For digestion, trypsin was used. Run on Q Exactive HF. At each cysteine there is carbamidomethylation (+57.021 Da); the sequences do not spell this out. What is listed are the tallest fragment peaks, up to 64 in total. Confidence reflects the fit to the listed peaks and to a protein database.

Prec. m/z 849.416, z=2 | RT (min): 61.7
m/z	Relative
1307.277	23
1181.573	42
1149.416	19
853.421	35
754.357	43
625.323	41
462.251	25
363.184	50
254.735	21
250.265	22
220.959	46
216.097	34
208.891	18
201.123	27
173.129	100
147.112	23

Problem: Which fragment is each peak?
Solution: 147.112 is y1; 173.129 is a2; 201.123 is b2; 216.097 is internal NT; 363.184 is y3; 462.251 is y4; 625.323 is y5; 754.357 is y6; 853.421 is y7; 1181.573 is y11

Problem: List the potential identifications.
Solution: SINTTGDGVVEYVSEK
Match probability: 99%

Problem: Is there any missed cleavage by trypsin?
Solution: No missed cleavages.

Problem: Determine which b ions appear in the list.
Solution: b2.

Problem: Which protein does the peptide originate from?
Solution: Zinc metalloprotease ZmpC (zmpC, Q97T80, Streptococcus pneumoniae), residues 1181 to 1196.

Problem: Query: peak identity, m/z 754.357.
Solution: At m/z 754.357: y6, corresponding to the last 6 residues (EYVSEK), charge 1+.